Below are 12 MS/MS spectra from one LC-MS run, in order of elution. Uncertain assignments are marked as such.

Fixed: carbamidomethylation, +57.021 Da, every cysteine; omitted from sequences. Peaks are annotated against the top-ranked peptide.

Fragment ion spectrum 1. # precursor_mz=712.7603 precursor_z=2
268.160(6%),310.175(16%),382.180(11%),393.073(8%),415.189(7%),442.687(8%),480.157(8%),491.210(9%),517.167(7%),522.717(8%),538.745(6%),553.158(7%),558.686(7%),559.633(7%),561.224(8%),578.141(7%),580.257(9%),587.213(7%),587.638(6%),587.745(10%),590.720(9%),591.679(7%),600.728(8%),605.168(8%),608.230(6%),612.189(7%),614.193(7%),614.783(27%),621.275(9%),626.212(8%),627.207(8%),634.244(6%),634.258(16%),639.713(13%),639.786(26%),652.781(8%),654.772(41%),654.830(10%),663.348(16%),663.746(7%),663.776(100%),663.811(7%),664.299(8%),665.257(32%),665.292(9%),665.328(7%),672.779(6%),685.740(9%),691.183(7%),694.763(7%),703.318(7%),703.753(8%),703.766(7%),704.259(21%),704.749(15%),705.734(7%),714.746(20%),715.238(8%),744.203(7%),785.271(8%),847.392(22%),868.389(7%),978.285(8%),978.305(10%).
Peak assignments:
* 310.18 = y2
* 415.19 = y7-H2O(2+)
* 480.16 = b4-H3PO4
* 578.14 = b4
* 590.72 = b10-H3PO4(2+)
* 639.71 = b10(2+)
* 663.78 = parent-H3PO4(2+)
* 703.77 = parent-H2O(2+)
* 704.26 = parent-NH3(2+)
* 744.20 = b6-H2O
* 847.39 = y7
* 978.31 = b8
Peptide: S[+79.9663]RSS[+79.9663]PSTDHYK
Estimated confidence: tentative
Also possible: SRS[+79.9663]S[+79.9663]PSTDHYK [speculative]; S[+79.9663]RS[+79.9663]SPSTDHYK [speculative]
Same sequence; the site is what is uncertain.
Taxon: Homo sapiens
Precursor neutral mass: 1423.506 Da

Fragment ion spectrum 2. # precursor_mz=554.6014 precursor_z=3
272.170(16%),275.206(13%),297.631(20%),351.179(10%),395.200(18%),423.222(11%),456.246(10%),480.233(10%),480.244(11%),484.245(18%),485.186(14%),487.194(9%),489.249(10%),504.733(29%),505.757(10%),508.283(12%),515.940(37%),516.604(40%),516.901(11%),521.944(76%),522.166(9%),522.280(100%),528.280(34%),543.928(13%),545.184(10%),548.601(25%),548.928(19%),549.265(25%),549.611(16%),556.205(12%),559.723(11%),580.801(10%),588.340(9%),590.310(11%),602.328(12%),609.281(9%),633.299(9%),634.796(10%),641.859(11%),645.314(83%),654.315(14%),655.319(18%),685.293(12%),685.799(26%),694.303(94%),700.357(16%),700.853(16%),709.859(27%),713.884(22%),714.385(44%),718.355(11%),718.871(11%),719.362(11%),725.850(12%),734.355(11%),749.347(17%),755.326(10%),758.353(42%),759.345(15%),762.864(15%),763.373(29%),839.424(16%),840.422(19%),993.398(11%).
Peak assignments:
* 275.21 = y2
* 395.20 = b4
* 508.28 = b5
* 521.94 = parent-H3PO4(3+)
* 522.28 = parent-H3PO4(3+)+i
* 548.60 = parent-H2O(3+)
* 548.93 = parent-NH3(3+)
* 549.27 = parent-NH3(3+)+i
* 588.34 = y5
* 641.86 = y11-H3PO4(2+)
* 645.31 = b12-H3PO4(2+)
* 685.29 = b12-H2O(2+)
* 685.80 = b12-NH3(2+)
* 694.30 = b12(2+)
* 713.88 = y13-H3PO4(2+)
* 725.85 = y12-NH3(2+)
* 734.36 = y12(2+)
* 749.35 = b13-H2O(2+)
* 755.33 = y6
* 758.35 = b13(2+)
* 762.86 = y13(2+)
Peptide: HGSILNRES[+79.9663]PTDKK
Estimated confidence: good
Also possible: HGSILNRESPT[+79.9663]DKK [speculative]
Same sequence; the site is what is uncertain.
Cleavages seen: 8 of 13
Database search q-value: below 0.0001
Taxon: Homo sapiens
Precursor neutral mass: 1660.782 Da
Residues whose order the peaks leave open: S3-I4, N6-E8, P10-D12

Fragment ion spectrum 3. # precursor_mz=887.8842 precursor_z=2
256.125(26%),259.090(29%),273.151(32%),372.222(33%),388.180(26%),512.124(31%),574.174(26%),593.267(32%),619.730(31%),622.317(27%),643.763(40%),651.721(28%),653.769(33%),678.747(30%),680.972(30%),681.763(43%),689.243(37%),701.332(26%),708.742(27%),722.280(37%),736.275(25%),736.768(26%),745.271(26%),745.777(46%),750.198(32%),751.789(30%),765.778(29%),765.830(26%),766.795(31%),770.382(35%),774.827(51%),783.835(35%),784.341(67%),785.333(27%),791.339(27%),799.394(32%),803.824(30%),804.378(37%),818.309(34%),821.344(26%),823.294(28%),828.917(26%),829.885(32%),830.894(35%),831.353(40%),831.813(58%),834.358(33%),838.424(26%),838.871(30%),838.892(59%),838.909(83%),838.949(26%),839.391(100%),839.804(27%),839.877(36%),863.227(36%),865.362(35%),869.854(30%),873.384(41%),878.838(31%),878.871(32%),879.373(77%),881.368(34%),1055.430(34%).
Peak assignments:
* 593.27 = b6
* 765.83 = b17-H3PO4(2+)
* 770.38 = y8-H2O
* 774.83 = y16-H2O(2+)
* 783.84 = y16(2+)
* 838.89 = parent-H3PO4(2+)
* 839.39 = parent-H3PO4(2+)+i
* 878.87 = parent-H2O(2+)
* 879.37 = parent-NH3(2+)
Peptide: AHSPAEGAS[+79.9663]VESSSPGPK
Estimated confidence: speculative
Also possible: AHSPAEGASVESS[+79.9663]SPGPK [speculative]; AHSPAEGASVESSS[+79.9663]PGPK [speculative]; AHSPAEGASVES[+79.9663]SSPGPK [speculative]
Same sequence; the site is what is uncertain.
Precursor neutral mass: 1773.754 Da

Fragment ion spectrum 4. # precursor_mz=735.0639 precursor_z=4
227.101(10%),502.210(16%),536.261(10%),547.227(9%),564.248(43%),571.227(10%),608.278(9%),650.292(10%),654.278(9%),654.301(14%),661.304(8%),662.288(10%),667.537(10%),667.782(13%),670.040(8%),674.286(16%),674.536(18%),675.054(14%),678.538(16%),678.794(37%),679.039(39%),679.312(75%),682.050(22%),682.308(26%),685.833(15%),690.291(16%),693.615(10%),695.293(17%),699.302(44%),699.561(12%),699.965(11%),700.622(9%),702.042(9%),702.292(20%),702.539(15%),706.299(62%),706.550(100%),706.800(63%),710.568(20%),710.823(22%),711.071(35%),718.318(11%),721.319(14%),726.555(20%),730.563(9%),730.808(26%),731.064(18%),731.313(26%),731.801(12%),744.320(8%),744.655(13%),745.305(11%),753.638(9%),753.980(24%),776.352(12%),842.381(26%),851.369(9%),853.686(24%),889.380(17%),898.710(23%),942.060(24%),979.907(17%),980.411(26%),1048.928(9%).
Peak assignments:
* 227.10 = y2-NH3
* 502.21 = b4
* 564.25 = y5-H2O
* 571.23 = b5-H3PO4
* 608.28 = internal-PTTGNH
* 661.30 = y6-H2O
* 662.29 = y6-NH3
* 679.31 = y6
* 699.30 = b18(3+)
* 710.57 = parent-H3PO4(4+)
* 710.82 = parent-H3PO4(4+)+i
* 711.07 = parent-H3PO4(4+)+2i
* 730.56 = parent-H2O(4+)
* 730.81 = parent-NH3(4+)
* 731.06 = parent-NH3(4+)+i
* 731.31 = parent-NH3(4+)+2i
* 753.64 = b19(3+)
* 842.38 = y7
* 898.71 = b23(3+)
* 979.91 = b17(2+)
* 980.41 = b17(2+)+i
Peptide: KEEDS[+79.9663]HTTLHETPTTGNHYPSNHQP
Estimated confidence: speculative
Also possible: KEEDSHTTLHET[+79.9663]PTTGNHYPSNHQP [speculative]; KEEDSHTTLHETPT[+79.9663]TGNHYPSNHQP [speculative]; KEEDSHTTLHETPTT[+79.9663]GNHYPSNHQP [speculative]
Same sequence; the site is what is uncertain.
Precursor neutral mass: 2936.226 Da

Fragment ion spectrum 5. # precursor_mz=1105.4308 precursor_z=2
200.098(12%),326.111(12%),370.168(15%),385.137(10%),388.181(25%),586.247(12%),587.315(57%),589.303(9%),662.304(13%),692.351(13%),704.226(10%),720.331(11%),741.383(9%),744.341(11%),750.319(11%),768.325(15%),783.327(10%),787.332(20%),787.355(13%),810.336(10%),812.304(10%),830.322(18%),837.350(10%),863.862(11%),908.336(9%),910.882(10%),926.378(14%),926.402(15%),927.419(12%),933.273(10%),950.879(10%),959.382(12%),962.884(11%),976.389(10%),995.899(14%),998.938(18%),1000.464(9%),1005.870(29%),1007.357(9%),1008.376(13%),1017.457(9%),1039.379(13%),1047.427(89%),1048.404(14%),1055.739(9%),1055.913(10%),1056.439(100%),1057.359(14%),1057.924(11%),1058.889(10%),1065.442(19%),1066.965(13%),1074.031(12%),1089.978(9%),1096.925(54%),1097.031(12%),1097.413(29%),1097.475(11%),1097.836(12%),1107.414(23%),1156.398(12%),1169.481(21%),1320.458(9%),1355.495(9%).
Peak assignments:
* 370.17 = b4-H2O
* 388.18 = b4
* 586.25 = b6-H3PO4
* 587.32 = y5
* 750.32 = y6-H2O
* 768.33 = y6
* 830.32 = b8-H3PO4
* 837.35 = y7-H2O
* 926.40 = y8
* 1056.44 = parent-H3PO4(2+)
* 1156.40 = b10
* 1169.48 = y10
* 1355.50 = b12
Peptide: DGSKS[+79.9663]EDELDQAST[+79.9663]PTDVR
Estimated confidence: good
Cleavages seen: 7 of 18
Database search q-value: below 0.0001
Taxon: Homo sapiens
Precursor neutral mass: 2208.847 Da
Residues whose order the peaks leave open: D1-K4, S5-L9, P15-R19

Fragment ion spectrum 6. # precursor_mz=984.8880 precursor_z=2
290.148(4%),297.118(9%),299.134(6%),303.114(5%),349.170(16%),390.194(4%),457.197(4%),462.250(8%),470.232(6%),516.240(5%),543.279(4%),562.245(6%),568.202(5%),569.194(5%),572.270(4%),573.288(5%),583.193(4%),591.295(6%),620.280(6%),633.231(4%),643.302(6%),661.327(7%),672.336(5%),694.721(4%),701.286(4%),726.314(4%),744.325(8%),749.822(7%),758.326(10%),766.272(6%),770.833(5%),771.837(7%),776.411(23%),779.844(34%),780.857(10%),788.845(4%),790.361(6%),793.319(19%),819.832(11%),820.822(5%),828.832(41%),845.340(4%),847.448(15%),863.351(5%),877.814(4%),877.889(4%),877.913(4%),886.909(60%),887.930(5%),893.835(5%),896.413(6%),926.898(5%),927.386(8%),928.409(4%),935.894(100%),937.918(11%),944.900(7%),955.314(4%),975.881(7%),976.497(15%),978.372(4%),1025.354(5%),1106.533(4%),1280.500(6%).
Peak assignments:
* 349.17 = y3
* 462.25 = y4
* 470.23 = b5-H3PO4
* 568.20 = b5
* 573.29 = y5-H2O
* 591.30 = y5
* 701.29 = y12(2+)
* 766.27 = b7-H3PO4
* 776.41 = y7
* 793.32 = y14-H3PO4(2+)
* 828.83 = y15-H3PO4(2+)
* 847.45 = y8
* 877.81 = y15(2+)
* 935.89 = parent-H3PO4(2+)
* 975.88 = parent-H2O(2+)
* 976.50 = y9
* 1280.50 = b12-H3PO4
Peptide: TIAS[+79.9663]DS[+79.9663]EEEAGKELSDK
Estimated confidence: firm
Cleavages seen: 8 of 16
Taxon: Homo sapiens
Precursor neutral mass: 1967.761 Da
Residues whose order the peaks leave open: T1-I2, A3-D5, S6-E8, G11-K12, S15-K17

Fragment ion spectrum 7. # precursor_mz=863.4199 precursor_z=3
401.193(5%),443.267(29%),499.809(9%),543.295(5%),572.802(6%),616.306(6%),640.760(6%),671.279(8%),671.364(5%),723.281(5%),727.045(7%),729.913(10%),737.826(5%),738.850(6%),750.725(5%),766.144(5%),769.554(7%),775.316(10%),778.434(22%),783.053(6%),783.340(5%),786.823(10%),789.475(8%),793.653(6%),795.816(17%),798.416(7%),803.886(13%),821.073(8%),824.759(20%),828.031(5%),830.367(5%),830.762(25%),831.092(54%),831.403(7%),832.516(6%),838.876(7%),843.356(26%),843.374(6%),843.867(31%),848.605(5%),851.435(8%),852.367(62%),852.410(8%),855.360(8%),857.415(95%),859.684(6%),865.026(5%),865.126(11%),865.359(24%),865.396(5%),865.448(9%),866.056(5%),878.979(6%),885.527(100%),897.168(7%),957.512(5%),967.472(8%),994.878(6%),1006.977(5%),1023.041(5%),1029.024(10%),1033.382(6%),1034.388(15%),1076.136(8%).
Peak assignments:
* 443.27 = y8(2+)
* 499.81 = y9(2+)
* 727.05 = y19(3+)
* 729.91 = y13(2+)
* 778.43 = y14(2+)
* 786.82 = b13-H2O(2+)
* 830.76 = parent-H3PO4(3+)
* 831.09 = parent-H3PO4(3+)+i
* 843.36 = b14-H2O(2+)
* 852.37 = b14(2+)
* 857.42 = parent-H2O(3+)
* 885.53 = y8
* 1033.38 = b8
Peptide: ELS[+79.9663]HEDLEPPPEHIPPPPRPPK
Estimated confidence: tentative
Precursor neutral mass: 2587.238 Da

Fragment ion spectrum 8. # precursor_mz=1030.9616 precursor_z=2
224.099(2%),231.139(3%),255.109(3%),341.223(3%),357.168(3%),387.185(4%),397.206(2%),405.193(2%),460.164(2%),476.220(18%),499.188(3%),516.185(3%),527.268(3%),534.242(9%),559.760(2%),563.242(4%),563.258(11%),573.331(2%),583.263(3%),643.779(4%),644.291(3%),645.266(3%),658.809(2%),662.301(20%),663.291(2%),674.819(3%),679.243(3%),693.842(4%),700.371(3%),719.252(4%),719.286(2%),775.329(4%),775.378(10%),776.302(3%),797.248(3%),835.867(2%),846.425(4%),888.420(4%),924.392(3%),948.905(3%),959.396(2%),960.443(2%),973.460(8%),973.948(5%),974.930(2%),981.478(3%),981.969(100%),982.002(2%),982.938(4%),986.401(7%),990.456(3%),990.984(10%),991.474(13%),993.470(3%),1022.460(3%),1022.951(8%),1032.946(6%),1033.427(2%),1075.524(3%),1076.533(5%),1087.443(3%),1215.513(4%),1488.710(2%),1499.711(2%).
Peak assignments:
* 387.19 = y3-H2O
* 405.19 = y3
* 476.22 = b4-H3PO4
* 534.24 = y4
* 563.26 = b5-H3PO4
* 643.78 = b11(2+)
* 644.29 = y5-H2O
* 645.27 = y5-NH3
* 662.30 = y5
* 775.33 = b7-H3PO4
* 775.38 = y6
* 846.43 = y7
* 888.42 = b8-H3PO4
* 948.91 = b16-H2O(2+)
* 981.97 = parent-H3PO4(2+)
* 986.40 = b8
* 1022.46 = parent-NH3(2+)
* 1075.52 = y9
* 1087.44 = b9
* 1215.51 = b10
Peptide: RSYS[+79.9663]SPDITQAIQEEEK
Estimated confidence: tentative
Also possible: RSYSS[+79.9663]PDITQAIQEEEK [tentative]; RS[+79.9663]YSSPDITQAIQEEEK [speculative]
Same sequence; the site is what is uncertain.
Taxon: Homo sapiens
Precursor neutral mass: 2059.909 Da

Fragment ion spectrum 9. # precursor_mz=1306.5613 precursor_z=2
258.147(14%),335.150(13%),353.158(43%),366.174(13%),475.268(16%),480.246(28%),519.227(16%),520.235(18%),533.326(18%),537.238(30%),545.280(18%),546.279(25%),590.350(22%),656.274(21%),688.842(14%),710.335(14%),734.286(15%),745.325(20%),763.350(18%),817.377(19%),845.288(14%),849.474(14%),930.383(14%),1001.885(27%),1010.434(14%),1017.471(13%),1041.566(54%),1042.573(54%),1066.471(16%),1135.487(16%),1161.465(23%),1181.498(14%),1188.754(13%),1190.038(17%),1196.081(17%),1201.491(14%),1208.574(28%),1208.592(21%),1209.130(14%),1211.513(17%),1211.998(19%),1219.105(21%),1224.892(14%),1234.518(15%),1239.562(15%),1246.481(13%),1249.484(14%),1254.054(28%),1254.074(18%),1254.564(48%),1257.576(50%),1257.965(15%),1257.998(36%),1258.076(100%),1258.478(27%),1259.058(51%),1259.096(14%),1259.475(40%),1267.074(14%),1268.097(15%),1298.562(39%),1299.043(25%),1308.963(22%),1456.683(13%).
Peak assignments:
* 335.15 = b3-H2O
* 353.16 = b3
* 519.23 = b5-H2O
* 533.33 = y5
* 537.24 = b5
* 590.35 = y6
* 745.33 = b7-H2O
* 763.35 = b7
* 1041.57 = y10
* 1042.57 = y10+i
* 1066.47 = b10-H3PO4
* 1257.58 = parent-H3PO4(2+)
* 1258.08 = parent-H3PO4(2+)+i
Peptide: HSQPSPEPHS[+79.9663]PT[+79.9663]EPPAWGSSIVK
Estimated confidence: good
Cleavages seen: 6 of 22
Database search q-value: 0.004
Taxon: Homo sapiens
Precursor neutral mass: 2611.108 Da
Residues whose order the peaks leave open: H1-Q3, P4-S5, P6-E7, P8-E13, P14-W17, S19-K23

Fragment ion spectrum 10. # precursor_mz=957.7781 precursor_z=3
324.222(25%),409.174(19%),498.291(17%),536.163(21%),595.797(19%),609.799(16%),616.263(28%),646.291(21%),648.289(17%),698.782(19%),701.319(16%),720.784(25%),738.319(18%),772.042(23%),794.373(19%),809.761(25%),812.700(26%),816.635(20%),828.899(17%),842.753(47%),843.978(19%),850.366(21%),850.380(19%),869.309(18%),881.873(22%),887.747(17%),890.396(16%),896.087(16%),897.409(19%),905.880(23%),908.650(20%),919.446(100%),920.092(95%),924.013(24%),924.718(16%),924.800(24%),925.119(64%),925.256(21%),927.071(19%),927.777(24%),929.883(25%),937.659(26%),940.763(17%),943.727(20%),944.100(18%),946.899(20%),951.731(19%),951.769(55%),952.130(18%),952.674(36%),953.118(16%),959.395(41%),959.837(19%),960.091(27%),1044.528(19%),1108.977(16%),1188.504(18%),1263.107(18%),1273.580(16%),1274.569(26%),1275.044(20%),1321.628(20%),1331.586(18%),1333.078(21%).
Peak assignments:
* 324.22 = b3
* 498.29 = b5
* 925.12 = parent-H3PO4(3+)
* 951.77 = parent-H2O(3+)
* 1274.57 = y21(2+)
Peptide: LPISSSTSNLHVDREQDVIT[+79.9663]CYEK
Estimated confidence: speculative
Also possible: LPISSSTS[+79.9663]NLHVDREQDVITCYEK [speculative]; LPISSS[+79.9663]TSNLHVDREQDVITCYEK [speculative]; LPISSSTSNLHVDREQDVITCY[+79.9663]EK [speculative]
Same sequence; the site is what is uncertain.
Precursor neutral mass: 2870.312 Da

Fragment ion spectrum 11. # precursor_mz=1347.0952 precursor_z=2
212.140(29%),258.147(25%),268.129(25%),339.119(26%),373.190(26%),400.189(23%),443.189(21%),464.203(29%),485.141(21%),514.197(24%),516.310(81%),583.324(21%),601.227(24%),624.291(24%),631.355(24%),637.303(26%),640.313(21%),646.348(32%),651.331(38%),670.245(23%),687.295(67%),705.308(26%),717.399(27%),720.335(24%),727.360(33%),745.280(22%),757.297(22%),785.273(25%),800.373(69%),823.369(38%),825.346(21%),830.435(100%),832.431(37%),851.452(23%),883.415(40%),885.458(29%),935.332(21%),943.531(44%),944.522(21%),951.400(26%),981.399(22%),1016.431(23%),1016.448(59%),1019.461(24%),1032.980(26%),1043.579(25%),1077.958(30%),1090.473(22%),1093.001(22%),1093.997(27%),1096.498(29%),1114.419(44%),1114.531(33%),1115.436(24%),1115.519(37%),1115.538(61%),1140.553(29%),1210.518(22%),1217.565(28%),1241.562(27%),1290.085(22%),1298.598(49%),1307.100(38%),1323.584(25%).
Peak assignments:
* 258.15 = y2-NH3
* 443.19 = internal-NAEQ
* 516.31 = y4
* 670.25 = b6
* 687.30 = b7-H3PO4
* 785.27 = b7
* 800.37 = b8-H3PO4
* 830.44 = y7
* 943.53 = y8
* 981.40 = b9-H2O
* 1016.45 = b10-H3PO4
* 1114.42 = b10
* 1323.58 = b13-H3PO4
Peptide: S[+79.9663]SKSAEDLTDGSYDDVLNAEQLQK
Estimated confidence: fair
Also possible: SSKS[+79.9663]AEDLTDGSYDDVLNAEQLQK [speculative]; SS[+79.9663]KSAEDLTDGSYDDVLNAEQLQK [speculative]
Same sequence; the site is what is uncertain.
Precursor neutral mass: 2692.176 Da

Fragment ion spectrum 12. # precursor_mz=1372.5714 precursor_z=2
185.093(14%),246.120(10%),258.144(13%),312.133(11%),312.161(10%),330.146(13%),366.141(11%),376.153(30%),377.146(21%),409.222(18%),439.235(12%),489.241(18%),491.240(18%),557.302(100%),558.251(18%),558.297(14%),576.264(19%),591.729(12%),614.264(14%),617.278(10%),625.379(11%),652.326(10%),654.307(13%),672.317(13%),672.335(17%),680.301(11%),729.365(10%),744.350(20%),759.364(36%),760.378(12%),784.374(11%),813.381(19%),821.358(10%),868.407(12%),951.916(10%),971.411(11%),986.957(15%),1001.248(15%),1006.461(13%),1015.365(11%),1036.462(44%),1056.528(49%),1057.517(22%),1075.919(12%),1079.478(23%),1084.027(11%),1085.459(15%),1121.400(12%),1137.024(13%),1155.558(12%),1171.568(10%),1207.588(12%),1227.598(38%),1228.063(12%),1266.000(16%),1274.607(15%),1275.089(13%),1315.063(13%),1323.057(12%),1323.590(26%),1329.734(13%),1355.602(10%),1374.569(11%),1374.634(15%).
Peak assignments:
* 376.15 = b3
* 489.24 = b4
* 557.30 = y5
* 558.25 = b5-H2O
* 576.26 = b5
* 672.34 = y6
* 744.35 = b7
* 759.36 = y7
* 813.38 = b8-H3PO4
* 868.41 = y18-H3PO4(2+)
* 951.92 = y19-H3PO4(2+)
* 1056.53 = y10
* 1079.48 = y22-H3PO4(2+)
* 1227.60 = y12
* 1323.59 = parent-H3PO4(2+)
Peptide: M[+15.9949]EVLSPAS[+79.9663]PGGLS[+79.9663]DGNPSLSDPSTPR
Estimated confidence: good
Cleavages seen: 9 of 25
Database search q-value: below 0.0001
Taxon: Homo sapiens
Precursor neutral mass: 2743.128 Da
Residues whose order the peaks leave open: M1-V3, P6-A7, S8-D14, G15-N16, P17-L19, P22-R26

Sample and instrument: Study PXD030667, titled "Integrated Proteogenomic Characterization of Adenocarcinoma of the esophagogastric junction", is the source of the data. Sample species: Homo sapiens. Enzyme: trypsin. Mass spectrometer: autoflex.